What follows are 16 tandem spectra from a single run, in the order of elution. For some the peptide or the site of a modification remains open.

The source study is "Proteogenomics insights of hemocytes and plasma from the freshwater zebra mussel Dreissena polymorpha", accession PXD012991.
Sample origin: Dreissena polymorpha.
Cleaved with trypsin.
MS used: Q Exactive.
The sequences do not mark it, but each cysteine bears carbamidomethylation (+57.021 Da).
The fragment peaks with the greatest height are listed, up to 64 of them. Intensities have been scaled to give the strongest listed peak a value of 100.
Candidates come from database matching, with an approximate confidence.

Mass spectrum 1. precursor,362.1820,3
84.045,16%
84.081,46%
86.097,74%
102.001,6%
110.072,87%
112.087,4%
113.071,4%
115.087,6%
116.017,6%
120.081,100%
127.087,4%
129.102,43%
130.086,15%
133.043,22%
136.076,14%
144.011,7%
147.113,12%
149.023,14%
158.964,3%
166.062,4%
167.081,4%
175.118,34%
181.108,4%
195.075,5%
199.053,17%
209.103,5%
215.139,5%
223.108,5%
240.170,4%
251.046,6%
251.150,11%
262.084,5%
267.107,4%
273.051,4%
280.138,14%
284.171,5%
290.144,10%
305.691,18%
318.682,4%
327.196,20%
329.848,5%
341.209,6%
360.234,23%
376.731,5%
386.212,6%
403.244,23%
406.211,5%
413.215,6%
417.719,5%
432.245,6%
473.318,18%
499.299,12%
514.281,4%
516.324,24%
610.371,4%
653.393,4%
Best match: no peptide assigned

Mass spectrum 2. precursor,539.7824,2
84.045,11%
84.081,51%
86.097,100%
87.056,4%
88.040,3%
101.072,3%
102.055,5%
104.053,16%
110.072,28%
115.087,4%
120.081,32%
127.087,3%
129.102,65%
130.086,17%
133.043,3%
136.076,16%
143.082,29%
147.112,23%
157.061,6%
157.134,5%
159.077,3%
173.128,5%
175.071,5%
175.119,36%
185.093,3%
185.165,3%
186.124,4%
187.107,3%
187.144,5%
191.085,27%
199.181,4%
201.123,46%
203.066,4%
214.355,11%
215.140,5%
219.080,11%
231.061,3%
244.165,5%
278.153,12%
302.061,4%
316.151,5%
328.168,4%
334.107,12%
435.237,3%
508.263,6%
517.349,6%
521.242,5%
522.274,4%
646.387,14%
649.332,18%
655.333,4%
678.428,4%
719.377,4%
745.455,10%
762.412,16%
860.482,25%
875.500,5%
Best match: SMDVEITKR
Confidence in the match: moderate
Assigned peaks: {"y1": 175.12, "y4": 517.35, "y5": 646.39, "y6": 745.46, "y7": 860.48, "b2": 219.08, "b3": 334.11, "a2": 191.09, "imm(E-H2O)": 84.05, "imm(K-NH3)": 84.08, "imm(L/I)": 86.10, "imm(D)": 88.04, "imm(E)": 102.06, "imm(M)": 104.05}

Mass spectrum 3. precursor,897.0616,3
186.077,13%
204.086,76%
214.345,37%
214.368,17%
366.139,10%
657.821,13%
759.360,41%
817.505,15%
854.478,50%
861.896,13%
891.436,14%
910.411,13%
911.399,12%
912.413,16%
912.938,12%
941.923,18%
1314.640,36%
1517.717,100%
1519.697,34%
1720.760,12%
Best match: not identified

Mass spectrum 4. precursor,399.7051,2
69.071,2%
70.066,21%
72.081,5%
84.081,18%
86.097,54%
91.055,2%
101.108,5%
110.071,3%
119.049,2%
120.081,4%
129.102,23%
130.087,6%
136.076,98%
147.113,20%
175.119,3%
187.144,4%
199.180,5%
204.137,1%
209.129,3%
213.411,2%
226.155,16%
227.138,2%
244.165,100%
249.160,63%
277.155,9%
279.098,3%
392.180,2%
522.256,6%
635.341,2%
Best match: none found

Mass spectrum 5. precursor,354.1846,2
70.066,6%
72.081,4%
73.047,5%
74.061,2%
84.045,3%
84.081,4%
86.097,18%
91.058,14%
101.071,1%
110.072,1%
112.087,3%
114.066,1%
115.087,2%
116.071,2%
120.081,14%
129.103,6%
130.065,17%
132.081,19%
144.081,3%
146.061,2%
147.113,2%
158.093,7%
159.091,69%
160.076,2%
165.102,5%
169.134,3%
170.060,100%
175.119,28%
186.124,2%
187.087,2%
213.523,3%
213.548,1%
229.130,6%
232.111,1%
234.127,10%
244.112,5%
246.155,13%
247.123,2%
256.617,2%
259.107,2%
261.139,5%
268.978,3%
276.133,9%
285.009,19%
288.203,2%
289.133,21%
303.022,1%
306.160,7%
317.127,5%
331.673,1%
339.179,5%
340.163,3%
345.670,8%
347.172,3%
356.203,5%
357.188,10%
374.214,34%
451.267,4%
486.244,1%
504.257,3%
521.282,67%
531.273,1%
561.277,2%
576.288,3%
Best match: unknown

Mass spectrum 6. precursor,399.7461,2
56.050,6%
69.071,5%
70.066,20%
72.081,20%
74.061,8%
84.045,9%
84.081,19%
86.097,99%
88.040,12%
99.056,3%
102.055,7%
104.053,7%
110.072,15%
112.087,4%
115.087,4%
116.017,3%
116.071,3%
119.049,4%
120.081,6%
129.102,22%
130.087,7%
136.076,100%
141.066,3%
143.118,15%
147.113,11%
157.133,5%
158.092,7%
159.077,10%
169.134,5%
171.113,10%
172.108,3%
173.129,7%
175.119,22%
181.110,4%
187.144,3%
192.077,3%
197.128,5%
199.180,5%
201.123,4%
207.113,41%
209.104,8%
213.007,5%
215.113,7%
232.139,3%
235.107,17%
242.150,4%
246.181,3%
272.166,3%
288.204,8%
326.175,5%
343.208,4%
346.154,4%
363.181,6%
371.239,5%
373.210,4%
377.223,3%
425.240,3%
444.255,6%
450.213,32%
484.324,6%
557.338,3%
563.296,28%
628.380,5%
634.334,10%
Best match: GLALTPAR
Confidence in the match: strong
Elemental formula: C35H63N11O10
Calculated mass: 797.4759 Da
Species: Dreissena polymorpha
Assigned peaks: {"y1": 175.12, "y3": 343.21, "y4": 444.26, "y5": 557.34, "y6": 628.38, "y7^2": 371.24, "b2": 171.11, "b3": 242.15, "y1-NH3": 158.09, "a2": 143.12, "imm(P)": 70.07, "imm(T)": 74.06, "imm(L/I)": 86.10, "imm(R-NH3)": 112.09}
Probable second peptide in the scan: YAISMGR (2+, m/z 399.20): y2 232.14, b2 235.11, y3 363.18, y4 450.21, y5 563.30, y6 634.33

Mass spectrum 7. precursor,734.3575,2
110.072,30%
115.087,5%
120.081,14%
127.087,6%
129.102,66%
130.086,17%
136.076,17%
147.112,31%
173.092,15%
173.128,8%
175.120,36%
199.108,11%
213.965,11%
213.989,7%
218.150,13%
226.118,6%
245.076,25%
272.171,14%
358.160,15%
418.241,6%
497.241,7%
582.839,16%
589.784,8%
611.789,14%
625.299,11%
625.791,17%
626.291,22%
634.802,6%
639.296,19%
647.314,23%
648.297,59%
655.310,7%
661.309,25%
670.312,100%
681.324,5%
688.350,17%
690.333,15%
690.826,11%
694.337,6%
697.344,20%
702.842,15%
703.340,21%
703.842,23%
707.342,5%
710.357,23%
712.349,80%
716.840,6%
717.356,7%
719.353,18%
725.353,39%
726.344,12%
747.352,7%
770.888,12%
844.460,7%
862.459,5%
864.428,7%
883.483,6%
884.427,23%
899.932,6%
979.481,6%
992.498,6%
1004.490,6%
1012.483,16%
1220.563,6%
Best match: none found

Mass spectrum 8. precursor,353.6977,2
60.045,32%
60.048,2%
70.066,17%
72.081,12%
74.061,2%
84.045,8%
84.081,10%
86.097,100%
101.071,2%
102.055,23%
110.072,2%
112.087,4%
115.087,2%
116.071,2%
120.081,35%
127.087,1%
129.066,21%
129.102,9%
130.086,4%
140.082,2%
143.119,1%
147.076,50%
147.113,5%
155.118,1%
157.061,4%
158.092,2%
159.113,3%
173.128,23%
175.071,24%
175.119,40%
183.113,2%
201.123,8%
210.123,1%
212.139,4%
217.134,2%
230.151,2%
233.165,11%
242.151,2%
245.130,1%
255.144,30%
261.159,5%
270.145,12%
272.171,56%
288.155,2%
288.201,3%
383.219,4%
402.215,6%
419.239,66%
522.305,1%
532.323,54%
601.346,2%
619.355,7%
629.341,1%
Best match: no reliable match

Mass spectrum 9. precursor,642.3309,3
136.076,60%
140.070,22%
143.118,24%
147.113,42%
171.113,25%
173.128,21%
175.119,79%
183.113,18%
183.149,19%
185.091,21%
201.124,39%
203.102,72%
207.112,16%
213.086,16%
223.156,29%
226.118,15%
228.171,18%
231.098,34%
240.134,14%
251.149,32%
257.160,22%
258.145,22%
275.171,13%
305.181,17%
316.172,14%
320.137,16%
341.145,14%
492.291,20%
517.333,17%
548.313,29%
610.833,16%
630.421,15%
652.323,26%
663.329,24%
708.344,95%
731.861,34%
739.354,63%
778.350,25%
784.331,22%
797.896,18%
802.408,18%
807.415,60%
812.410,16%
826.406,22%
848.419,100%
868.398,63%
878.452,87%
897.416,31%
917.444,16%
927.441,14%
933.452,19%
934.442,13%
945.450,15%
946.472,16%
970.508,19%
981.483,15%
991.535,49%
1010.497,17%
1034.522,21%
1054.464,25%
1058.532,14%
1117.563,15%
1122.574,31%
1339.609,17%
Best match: unidentified

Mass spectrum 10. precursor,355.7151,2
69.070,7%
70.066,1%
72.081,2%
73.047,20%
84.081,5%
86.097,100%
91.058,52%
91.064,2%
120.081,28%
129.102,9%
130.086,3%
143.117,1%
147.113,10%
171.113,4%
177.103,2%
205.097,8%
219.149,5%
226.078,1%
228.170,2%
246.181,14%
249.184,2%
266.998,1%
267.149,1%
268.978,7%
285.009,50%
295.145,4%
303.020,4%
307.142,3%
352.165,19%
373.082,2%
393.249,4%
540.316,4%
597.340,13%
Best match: unknown

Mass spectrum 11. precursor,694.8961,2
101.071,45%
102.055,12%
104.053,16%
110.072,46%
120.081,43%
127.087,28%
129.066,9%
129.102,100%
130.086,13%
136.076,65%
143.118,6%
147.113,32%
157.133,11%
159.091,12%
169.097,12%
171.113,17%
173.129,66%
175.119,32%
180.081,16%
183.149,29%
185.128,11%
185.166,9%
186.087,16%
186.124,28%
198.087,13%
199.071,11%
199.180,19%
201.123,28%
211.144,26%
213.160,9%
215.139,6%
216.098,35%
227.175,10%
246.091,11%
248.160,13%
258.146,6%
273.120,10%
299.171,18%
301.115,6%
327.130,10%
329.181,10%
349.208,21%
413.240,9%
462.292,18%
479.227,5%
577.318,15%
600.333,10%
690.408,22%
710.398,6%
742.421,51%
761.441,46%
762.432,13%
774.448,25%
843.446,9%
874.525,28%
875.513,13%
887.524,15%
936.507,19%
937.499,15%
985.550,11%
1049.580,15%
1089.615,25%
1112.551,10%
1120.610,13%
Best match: not identified

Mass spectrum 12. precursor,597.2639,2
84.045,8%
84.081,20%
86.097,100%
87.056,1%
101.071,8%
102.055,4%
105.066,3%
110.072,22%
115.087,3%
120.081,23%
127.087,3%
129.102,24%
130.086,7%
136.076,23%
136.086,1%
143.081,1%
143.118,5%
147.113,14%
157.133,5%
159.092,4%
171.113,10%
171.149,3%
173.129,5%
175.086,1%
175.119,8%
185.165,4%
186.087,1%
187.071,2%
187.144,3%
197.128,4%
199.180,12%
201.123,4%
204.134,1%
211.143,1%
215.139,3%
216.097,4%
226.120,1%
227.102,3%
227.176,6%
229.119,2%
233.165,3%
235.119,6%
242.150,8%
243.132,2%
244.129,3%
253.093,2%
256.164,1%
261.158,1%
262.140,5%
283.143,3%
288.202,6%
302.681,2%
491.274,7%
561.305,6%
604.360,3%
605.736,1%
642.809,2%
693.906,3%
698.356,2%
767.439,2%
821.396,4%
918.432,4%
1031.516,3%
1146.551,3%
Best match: no reliable match

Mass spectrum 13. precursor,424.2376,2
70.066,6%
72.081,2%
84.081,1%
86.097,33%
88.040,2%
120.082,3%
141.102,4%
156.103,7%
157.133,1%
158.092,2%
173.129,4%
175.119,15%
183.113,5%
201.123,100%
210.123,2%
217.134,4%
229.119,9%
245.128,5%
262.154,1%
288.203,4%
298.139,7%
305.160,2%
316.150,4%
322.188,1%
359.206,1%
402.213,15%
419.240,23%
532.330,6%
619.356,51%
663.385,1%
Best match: DISLPFR
Confidence in the match: moderate
Assigned peaks: {"y1": 175.12, "y2": 322.19, "y3": 419.24, "y4": 532.33, "y5": 619.36, "b2": 229.12, "b3": 316.15, "y1-NH3": 158.09, "y2-NH3": 305.16, "y3-NH3": 402.21, "b3-H2O": 298.14, "a1": 88.04, "a2": 201.12, "PF-CO internal": 217.13, "PF internal": 245.13, "imm(P)": 70.07, "imm(L/I)": 86.10, "imm(F)": 120.08}

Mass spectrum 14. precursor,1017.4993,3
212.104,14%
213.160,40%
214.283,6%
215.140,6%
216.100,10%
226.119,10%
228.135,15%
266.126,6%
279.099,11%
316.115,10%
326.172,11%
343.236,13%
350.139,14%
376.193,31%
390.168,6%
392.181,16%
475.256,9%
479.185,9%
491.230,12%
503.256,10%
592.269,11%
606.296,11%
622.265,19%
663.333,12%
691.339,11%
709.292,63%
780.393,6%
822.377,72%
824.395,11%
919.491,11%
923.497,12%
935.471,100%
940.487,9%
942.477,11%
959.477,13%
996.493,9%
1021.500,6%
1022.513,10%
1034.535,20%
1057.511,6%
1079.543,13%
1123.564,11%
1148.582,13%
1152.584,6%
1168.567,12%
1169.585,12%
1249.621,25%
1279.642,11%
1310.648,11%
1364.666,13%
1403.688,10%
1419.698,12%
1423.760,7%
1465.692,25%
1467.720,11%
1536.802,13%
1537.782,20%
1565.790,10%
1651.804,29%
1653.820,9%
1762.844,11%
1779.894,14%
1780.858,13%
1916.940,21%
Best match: none found

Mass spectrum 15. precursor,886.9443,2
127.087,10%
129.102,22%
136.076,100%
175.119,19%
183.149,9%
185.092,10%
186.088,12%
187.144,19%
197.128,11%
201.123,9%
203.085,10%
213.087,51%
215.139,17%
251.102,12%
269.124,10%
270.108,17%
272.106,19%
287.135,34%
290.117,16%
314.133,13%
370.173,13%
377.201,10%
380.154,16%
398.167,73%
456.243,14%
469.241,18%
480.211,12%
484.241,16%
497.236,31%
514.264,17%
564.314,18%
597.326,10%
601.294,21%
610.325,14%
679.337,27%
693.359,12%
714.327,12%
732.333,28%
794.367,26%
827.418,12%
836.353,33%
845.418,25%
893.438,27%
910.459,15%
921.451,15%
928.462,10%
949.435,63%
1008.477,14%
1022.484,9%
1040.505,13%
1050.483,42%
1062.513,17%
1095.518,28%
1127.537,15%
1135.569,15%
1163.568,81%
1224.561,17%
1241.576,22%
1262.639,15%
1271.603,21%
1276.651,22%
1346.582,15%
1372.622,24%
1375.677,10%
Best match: none found
Several fragments fit a peptide of similar m/z: IPDTGLTETLDDYESYLMSHTEK (3+, m/z 886.74): y3 377.20, b5 484.24, y4 514.26, b6 597.33, y5 601.29, y6 732.33, b8 827.42, y7 845.42, b9 928.46, y8 1008.48, y9 1095.52, y10 1224.56, b12 1271.60

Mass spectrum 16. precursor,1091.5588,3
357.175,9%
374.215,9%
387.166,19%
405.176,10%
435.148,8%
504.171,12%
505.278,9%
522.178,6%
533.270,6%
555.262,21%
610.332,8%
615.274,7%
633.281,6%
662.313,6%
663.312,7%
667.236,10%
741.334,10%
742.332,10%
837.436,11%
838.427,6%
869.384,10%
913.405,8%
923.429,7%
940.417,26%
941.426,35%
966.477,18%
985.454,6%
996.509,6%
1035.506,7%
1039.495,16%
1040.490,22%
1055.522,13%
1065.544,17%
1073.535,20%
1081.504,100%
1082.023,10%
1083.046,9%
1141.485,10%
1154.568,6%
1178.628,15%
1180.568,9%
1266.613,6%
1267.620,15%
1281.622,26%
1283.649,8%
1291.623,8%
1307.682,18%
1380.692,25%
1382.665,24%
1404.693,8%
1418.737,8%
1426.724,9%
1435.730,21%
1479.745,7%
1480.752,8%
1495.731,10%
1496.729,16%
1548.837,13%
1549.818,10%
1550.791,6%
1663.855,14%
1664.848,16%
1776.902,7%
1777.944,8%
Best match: unassigned